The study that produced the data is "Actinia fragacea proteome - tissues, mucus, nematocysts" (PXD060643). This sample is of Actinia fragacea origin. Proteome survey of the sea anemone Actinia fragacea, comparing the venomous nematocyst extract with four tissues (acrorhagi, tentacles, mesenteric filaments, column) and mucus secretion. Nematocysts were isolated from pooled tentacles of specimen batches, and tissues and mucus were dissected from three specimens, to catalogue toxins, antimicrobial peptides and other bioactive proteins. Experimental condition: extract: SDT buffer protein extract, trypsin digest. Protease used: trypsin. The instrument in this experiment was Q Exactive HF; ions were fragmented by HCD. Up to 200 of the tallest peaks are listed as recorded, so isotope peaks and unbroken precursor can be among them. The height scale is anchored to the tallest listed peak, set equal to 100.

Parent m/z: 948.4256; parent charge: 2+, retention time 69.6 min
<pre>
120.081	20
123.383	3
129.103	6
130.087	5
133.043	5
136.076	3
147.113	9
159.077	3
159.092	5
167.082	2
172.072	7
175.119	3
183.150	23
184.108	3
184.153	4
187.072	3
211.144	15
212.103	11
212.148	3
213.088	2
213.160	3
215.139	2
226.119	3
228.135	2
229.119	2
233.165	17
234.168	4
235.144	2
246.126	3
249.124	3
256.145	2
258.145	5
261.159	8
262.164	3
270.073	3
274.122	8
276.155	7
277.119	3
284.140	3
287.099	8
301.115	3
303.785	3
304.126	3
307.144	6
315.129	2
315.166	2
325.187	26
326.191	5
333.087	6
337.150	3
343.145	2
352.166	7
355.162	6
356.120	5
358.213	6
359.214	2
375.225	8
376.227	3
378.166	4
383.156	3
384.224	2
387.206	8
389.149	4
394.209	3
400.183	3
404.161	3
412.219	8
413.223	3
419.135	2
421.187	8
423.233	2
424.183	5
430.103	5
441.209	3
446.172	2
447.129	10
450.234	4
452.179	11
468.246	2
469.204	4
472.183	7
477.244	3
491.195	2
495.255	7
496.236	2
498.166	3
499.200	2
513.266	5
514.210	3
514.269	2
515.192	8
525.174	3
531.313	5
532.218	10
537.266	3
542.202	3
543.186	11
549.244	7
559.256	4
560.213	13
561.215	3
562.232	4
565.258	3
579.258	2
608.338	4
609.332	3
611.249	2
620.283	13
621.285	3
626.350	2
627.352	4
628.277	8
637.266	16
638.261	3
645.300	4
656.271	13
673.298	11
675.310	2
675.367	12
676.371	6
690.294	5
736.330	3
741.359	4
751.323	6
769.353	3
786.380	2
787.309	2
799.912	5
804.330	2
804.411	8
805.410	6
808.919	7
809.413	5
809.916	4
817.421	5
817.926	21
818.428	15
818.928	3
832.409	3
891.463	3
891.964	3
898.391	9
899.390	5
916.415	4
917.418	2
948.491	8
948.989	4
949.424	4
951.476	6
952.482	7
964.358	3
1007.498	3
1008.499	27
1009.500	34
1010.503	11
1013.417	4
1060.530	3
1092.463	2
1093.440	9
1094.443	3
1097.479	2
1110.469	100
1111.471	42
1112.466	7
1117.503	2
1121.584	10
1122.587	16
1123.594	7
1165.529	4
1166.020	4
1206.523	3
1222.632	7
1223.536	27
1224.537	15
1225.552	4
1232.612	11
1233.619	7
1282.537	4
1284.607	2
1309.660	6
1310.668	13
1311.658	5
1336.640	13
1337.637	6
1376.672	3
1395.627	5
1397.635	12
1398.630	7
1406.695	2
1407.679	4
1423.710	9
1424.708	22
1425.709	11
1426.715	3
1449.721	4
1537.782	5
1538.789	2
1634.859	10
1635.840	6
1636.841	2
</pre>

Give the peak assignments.
147.113 -> y1 +K, 307.144 -> y2 +C[+57.0215], 421.187 -> y3 +N, 549.244 -> y4 +Q, 620.283 -> y5 +A, 751.323 -> y6 +M, 898.391 -> y7 +F, 1013.417 -> y8 +D, 1110.469 -> y9 +P, 1336.640 -> y11 +LL, 1449.721 -> y12 +L, 172.072 -> b2 +NG, 287.099 -> b3 +D, 447.129 -> b4 +C[+57.0215], 560.213 -> b5 +L, 673.298 -> b6 +L, 786.380 -> b7 +L, 129.103 -> y1-H2O, 130.087 -> y1-NH3, 404.161 -> y3-NH3, 532.218 -> y4-NH3, 1092.463 -> y9-H2O, 1093.440 -> y9-NH3, 1206.523 -> y10-NH3, 270.073 -> b3-NH3, 430.103 -> b4-NH3, 542.202 -> b5-H2O, 543.186 -> b5-NH3, 656.271 -> b6-NH3, 769.353 -> b7-NH3, 419.135 -> a4, 645.300 -> a6, 333.087 -> int. GDC[+57.0215], 387.206 -> int. C[+57.0215]LL, 389.149 -> int. DC[+57.0215]L, 446.172 -> int. GDC[+57.0215]L, 491.195 -> int. PDFM, 562.232 -> int. PDFMA, 690.294 -> int. PDFMAQ, 120.081 -> F immonium, 133.043 -> C(cam) immonium, 561.215 -> b5 13C, 621.285 -> y5 13C, 899.390 -> y7 13C, 1094.443 -> y9-NH3 13C, 1111.471 -> y9 13C, 1112.466 -> y9 13C2, 1337.637 -> y11 13C

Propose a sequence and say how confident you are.
NGDC[+57.0215]LLLPDFMAQNC[+57.0215]K
Probability correct: 99%